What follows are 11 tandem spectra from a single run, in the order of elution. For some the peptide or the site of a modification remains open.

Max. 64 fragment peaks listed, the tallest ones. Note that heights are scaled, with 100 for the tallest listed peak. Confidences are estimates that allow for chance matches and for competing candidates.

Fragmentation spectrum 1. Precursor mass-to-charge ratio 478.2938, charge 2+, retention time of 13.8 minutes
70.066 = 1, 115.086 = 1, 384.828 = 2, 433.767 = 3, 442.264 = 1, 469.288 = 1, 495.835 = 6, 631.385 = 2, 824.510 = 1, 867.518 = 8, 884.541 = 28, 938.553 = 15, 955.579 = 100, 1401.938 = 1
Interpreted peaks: 631.385 (y6) | 884.541 (y8) | 433.767 (b8^2) | 867.518 (y8-NH3) | 469.288 (prec-H2O^2) | 955.579 (prec) | 70.066 (imm P)
Putative IDs: {"APRAKSVRA": 0.90}
Precursor mass error: +0.8 ppm
Explained intensity: 84%
Backbone bonds with an ion: 3 of 8

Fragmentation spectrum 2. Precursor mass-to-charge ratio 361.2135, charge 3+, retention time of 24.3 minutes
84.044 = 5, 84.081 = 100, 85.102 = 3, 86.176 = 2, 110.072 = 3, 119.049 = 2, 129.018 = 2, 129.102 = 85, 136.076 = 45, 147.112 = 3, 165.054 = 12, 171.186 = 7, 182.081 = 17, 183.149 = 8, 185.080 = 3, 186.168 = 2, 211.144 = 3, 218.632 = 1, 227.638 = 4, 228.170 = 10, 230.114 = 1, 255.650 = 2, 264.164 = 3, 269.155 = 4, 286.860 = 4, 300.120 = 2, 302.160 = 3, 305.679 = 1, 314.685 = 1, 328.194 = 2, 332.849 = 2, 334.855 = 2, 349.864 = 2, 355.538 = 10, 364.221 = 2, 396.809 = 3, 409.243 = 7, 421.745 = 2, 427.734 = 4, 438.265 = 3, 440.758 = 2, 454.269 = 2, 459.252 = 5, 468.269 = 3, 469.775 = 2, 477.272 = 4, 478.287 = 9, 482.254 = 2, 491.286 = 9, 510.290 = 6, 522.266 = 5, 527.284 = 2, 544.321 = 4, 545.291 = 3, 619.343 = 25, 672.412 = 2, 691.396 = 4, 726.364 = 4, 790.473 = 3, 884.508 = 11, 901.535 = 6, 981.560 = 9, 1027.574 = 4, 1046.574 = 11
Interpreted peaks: 182.081 (y1) | 409.243 (y3) | 510.290 (y4) | 255.650 (y4^2) | 726.364 (y6) | 427.734 (y7^2) | 477.272 (y8^2) | 228.170 (b2) | 468.269 (y8-H2O^2) | 211.144 (b2-NH3) | 454.269 (b4-NH3) | 227.638 (b4-NH3^2) | 328.194 (b6-H2O^2) | 355.538 (prec-NH3^3) | 84.081 (imm K-NH3) | 136.076 (imm Y)
Putative IDs: {"KVKDTTVKY": 0.99}
Precursor mass error: +0.7 ppm
Explained intensity: 44%
Backbone bonds with an ion: 6 of 8

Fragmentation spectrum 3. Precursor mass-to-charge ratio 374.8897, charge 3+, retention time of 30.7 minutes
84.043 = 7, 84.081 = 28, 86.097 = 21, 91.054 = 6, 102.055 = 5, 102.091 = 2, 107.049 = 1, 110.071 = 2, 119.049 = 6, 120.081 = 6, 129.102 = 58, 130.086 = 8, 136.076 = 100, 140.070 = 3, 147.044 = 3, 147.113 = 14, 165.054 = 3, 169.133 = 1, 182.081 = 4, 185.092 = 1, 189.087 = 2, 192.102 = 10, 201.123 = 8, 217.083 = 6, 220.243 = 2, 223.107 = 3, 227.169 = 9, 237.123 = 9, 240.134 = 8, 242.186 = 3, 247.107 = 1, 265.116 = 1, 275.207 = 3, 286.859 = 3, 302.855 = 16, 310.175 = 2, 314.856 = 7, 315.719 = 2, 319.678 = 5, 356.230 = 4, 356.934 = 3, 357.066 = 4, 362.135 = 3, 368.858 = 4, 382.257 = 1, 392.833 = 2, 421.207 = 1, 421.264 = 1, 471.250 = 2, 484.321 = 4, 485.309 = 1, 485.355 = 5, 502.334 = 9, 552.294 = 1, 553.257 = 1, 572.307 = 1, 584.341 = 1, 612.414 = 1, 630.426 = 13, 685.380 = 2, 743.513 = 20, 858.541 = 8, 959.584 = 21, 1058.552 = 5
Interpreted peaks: 147.113 (y1) | 275.207 (y2) | 502.334 (y4) | 630.426 (y5) | 315.719 (y5^2) | 743.513 (y6) | 858.541 (y7) | 959.584 (y8) | 265.116 (b2) | 129.102 (y1-H2O) | 130.086 (y1-NH3) | 484.321 (y4-H2O) | 485.309 (y4-NH3) | 421.264 (y7-NH3^2) | 247.107 (b2-H2O) | 362.135 (b3-H2O) | 237.123 (a2) | 189.087 (internal TD-CO) | 217.083 (internal TD) | 242.186 (internal IK) | 356.230 (internal IKN) | 84.081 (imm K-NH3) | 86.097 (imm L/I) | 136.076 (imm Y)
Putative IDs: {"YTDIKNLKK": 0.99}
Precursor mass error: +2.5 ppm
Explained intensity: 68%
Backbone bonds with an ion: 7 of 8

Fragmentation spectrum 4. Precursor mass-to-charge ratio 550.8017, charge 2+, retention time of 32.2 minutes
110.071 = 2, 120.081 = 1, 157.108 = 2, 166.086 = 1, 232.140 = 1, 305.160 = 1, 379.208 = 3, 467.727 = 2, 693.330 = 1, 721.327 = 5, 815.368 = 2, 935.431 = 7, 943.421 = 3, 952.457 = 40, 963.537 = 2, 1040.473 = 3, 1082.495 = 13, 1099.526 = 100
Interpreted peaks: 963.537 (y9) | 952.457 (b9-NH3) | 110.071 (imm H)
Putative IDs: {"HPRQPPAQGL": 0.60}
Another precursor seems to contribute: RQYGSEGRF, charge 2, m/z 550.27; its peaks: 166.086 (y1) | 379.208 (y3) | 721.327 (b6) | 815.368 (y7) | 943.421 (y8)

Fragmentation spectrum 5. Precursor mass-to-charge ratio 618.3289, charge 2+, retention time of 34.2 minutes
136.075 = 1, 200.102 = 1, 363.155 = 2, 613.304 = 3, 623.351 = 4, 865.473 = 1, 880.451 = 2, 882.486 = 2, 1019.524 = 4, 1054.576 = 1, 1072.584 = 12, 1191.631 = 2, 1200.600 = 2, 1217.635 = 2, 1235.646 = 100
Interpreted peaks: 623.351 (y5) | 880.451 (y7) | 200.102 (b2) | 613.304 (b5) | 882.486 (b7) | 1054.576 (b9) | 1019.524 (y8-NH3) | 865.473 (b7-NH3) | 1235.646 (prec) | 136.075 (imm Y)
Putative IDs: {"AQRQEIRTAY": 0.90}
Precursor mass error: +1.1 ppm
Explained intensity: 86%
Backbone bonds with an ion: 5 of 9

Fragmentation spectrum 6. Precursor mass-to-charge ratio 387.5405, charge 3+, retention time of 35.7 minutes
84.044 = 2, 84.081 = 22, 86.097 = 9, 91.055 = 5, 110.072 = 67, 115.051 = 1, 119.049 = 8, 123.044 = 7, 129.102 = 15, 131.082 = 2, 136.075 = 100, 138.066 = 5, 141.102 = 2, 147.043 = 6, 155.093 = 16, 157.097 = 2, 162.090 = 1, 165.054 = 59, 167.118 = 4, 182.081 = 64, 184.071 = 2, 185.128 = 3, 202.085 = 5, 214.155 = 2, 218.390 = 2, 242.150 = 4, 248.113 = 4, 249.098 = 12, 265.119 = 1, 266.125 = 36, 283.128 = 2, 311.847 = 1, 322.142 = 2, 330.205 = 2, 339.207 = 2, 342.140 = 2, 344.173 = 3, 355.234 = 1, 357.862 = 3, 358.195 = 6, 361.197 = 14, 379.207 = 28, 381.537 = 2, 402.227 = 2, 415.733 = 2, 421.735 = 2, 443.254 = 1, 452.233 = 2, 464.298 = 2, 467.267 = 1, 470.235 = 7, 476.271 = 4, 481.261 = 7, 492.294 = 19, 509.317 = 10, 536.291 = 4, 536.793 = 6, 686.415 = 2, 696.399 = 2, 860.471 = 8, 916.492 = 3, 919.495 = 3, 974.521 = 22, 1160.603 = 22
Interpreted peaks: 182.081 (y1) | 283.128 (y2) | 266.125 (b2) | 379.207 (b3) | 492.294 (b4) | 339.207 (b6^2) | 265.119 (y2-H2O) | 322.142 (y3-H2O) | 248.113 (b2-H2O) | 249.098 (b2-NH3) | 361.197 (b3-H2O) | 330.205 (b6-H2O^2) | 402.227 (b8-H2O^2) | 860.471 (b9-H2O) | 481.261 (b10-H2O^2) | 464.298 (a4) | 381.537 (prec-H2O^3) | 1160.603 (prec) | 115.051 (internal GG) | 214.155 (internal QI-CO) | 242.150 (internal QI) | 355.234 (internal QIL) | 84.044 (imm Q-NH3) | 84.081 (imm K-NH3) | 86.097 (imm L/I) | 110.072 (imm H) | 136.075 (imm Y)
Putative IDs: {"HQILKGGSGTY": 0.99}
Precursor mass error: +0.9 ppm
Explained intensity: 66%
Backbone bonds with an ion: 6 of 10

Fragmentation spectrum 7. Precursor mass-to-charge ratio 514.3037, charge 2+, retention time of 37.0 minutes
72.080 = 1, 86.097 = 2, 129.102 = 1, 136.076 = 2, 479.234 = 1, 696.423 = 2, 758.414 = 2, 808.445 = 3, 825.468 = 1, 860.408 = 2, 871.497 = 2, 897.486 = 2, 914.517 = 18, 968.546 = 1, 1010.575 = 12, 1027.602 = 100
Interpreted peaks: no assignments
Putative IDs: none found

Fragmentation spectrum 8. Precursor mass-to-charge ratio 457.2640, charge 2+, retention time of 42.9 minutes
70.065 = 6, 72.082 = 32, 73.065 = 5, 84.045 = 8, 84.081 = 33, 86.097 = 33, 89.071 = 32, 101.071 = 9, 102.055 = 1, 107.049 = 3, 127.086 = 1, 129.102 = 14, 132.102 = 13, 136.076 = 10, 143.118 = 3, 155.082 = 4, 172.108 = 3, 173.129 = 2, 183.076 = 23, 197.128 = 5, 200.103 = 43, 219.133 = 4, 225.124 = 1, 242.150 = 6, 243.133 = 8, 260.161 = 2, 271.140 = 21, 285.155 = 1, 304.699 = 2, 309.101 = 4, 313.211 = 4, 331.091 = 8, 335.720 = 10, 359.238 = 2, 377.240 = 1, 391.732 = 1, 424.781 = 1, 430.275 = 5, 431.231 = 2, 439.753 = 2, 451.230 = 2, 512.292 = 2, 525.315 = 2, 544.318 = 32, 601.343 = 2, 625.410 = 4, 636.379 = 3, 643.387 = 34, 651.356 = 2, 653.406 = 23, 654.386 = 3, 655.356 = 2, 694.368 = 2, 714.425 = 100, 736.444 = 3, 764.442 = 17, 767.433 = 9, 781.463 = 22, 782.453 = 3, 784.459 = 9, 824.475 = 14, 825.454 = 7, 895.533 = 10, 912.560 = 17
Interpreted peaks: 132.102 (y1) | 359.238 (y3) | 430.275 (y4) | 544.318 (y5) | 643.387 (y6) | 714.425 (y7) | 200.103 (b2) | 271.140 (b3) | 825.454 (y8-NH3) | 183.076 (b2-NH3) | 694.368 (b7-NH3) | 172.108 (a2) | 285.155 (internal AVN) | 72.082 (imm V) | 84.045 (imm Q-NH3) | 86.097 (imm L/I) | 101.071 (imm Q)
Putative IDs: {"AQAVNARAL": 0.99}
Precursor mass error: -0.7 ppm
Explained intensity: 53%
Backbone bonds with an ion: 6 of 8

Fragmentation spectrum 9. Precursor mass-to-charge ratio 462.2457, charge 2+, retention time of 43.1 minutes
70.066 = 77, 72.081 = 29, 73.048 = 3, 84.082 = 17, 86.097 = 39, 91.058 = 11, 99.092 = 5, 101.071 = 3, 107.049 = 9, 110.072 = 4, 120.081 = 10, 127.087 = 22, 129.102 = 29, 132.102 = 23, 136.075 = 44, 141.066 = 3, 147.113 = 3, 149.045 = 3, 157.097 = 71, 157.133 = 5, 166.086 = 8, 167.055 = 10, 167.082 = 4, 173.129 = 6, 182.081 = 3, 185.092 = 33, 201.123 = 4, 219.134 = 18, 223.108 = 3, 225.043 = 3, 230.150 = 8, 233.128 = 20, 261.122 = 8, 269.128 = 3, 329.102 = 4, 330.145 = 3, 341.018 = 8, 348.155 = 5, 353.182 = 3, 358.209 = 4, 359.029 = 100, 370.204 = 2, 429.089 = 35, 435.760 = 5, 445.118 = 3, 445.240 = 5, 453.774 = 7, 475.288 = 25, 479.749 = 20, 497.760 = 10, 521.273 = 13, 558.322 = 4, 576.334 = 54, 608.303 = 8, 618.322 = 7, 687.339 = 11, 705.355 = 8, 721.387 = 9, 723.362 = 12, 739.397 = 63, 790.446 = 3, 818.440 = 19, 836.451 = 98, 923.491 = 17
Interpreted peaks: 132.102 (y1) | 219.134 (y2) | 475.288 (y5) | 576.334 (y6) | 739.397 (y7) | 370.204 (y7^2) | 836.451 (y8) | 185.092 (b2) | 348.155 (b3) | 705.355 (b7) | 353.182 (b7^2) | 201.123 (y2-H2O) | 558.322 (y6-H2O) | 721.387 (y7-H2O) | 818.440 (y8-H2O) | 167.082 (b2-H2O) | 330.145 (b3-H2O) | 687.339 (b7-H2O) | 157.097 (a2) | 230.150 (internal TK) | 233.128 (internal PY-CO) | 261.122 (internal PY) | 358.209 (internal TKGA) | 618.322 (internal PYTKGA) | 70.066 (imm P) | 84.082 (imm K-NH3) | 86.097 (imm L/I) | 136.075 (imm Y)
Putative IDs: {"SPYTKGASL": 0.99}
Precursor mass error: +0.9 ppm
Explained intensity: 62%
Backbone bonds with an ion: 6 of 8

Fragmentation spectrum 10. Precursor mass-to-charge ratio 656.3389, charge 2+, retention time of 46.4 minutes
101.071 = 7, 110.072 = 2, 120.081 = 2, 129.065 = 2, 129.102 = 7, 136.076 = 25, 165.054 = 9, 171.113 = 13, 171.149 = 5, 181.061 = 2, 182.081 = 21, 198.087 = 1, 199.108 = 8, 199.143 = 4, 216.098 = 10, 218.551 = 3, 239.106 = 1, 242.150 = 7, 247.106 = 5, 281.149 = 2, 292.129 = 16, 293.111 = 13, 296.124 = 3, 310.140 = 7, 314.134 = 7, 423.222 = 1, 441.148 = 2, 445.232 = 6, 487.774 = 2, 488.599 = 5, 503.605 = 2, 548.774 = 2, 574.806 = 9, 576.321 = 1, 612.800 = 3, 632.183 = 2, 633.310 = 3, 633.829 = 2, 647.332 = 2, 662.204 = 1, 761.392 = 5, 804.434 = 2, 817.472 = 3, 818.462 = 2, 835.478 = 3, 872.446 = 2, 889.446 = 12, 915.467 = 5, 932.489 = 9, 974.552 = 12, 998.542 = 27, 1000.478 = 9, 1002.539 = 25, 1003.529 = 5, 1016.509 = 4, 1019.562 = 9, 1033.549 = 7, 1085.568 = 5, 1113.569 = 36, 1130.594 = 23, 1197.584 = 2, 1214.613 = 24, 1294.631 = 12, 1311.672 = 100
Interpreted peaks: 182.081 (y1) | 310.140 (y2) | 423.222 (y3) | 835.478 (y6) | 998.542 (y7) | 1113.569 (y8) | 1214.613 (y9) | 199.108 (b2) | 314.134 (b3) | 761.392 (b6) | 889.446 (b7) | 445.232 (b7^2) | 1002.539 (b8) | 1130.594 (b9) | 292.129 (y2-H2O) | 293.111 (y2-NH3) | 548.774 (y8-NH3^2) | 1197.584 (y9-NH3) | 296.124 (b3-H2O) | 171.113 (a2) | 647.332 (prec-H2O^2) | 1311.672 (prec) | 242.150 (internal QL) | 576.321 (internal YRKQ) | 101.071 (imm Q) | 136.076 (imm Y)
Putative IDs: {"PTDYRKQLQY": 0.99}
Precursor mass error: +1.0 ppm
Explained intensity: 70%
Backbone bonds with an ion: 8 of 9

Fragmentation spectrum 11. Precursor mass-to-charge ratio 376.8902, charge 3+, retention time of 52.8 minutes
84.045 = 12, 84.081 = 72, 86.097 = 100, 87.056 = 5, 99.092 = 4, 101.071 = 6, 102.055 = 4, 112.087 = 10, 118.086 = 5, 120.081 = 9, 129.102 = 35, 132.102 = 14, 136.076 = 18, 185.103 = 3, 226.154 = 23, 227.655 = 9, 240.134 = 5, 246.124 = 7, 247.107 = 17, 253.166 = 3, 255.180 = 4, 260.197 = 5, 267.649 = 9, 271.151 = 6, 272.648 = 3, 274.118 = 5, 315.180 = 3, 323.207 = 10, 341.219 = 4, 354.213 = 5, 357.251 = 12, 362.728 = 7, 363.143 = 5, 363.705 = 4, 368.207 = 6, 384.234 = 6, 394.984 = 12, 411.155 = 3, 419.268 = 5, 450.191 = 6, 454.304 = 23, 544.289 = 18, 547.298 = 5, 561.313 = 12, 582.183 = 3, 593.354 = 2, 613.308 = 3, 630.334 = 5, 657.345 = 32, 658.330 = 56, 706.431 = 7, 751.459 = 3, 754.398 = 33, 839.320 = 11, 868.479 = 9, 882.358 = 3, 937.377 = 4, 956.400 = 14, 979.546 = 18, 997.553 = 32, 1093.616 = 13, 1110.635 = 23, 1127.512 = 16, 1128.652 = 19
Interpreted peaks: 132.102 (y1) | 260.197 (y2) | 357.251 (y3) | 454.304 (y4) | 227.655 (y4^2) | 362.728 (y6^2) | 419.268 (y7^2) | 561.313 (b4) | 997.553 (b8) | 354.213 (y6-NH3^2) | 274.118 (b2-H2O) | 544.289 (b4-NH3) | 272.648 (b4-NH3^2) | 657.345 (b5-H2O) | 658.330 (b5-NH3) | 754.398 (b6-H2O) | 979.546 (b8-H2O) | 101.071 (a1) | 1128.652 (prec) | 226.154 (internal PK) | 271.151 (internal RN) | 323.207 (internal PPK) | 368.207 (internal RNP) | 384.234 (internal LRN) | 547.298 (internal YLRN) | 84.045 (imm Q-NH3) | 84.081 (imm K-NH3) | 86.097 (imm L/I) | 87.056 (imm N) | 112.087 (imm R-NH3) | 136.076 (imm Y)
Putative IDs: {"QYLRNPPKL": 0.99}
Precursor mass error: +3.2 ppm
Explained intensity: 69%
Backbone bonds with an ion: 7 of 8

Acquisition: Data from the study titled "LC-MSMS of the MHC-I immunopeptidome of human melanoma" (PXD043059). Species: Homo sapiens. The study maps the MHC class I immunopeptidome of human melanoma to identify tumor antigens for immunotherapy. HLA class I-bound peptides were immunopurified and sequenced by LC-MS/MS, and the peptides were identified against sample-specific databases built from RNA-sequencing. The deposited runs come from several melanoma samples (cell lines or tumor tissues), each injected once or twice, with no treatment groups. The samples were not digested with a protease. The peptides were measured on orbitrap.